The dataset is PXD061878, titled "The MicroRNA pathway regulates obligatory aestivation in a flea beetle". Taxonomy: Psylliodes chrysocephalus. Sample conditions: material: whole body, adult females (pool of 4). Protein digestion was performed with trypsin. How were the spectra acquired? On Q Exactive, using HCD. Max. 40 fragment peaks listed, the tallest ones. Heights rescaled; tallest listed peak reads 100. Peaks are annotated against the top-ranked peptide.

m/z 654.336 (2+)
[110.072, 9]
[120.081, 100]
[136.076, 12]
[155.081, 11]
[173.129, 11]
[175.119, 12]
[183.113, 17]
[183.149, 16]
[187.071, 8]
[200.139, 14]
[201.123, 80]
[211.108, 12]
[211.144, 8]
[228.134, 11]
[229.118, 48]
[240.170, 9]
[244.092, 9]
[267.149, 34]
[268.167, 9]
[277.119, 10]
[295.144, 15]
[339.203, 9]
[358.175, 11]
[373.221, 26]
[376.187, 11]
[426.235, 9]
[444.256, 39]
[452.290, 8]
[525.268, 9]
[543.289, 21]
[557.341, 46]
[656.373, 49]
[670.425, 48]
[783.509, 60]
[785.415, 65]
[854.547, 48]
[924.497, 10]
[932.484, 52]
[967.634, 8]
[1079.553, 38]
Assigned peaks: y1 +R at 175.119, y5 at 543.289, y6 +L at 656.373, y7 +E at 785.415, y8 +F at 932.484, y9 +F at 1079.553, b2 +EV at 229.118, b3 +F at 376.187, b2-H2O at 211.108, b3-H2O at 358.175, a2 at 201.123, FF-CO internal at 267.149, FE internal at 277.119, FF internal at 295.144, imm F at 120.081
Proposed sequence: EVFFELN[-17.0265]GTLR (confidence 0.70)
Precursor neutral mass: 1306.657 Da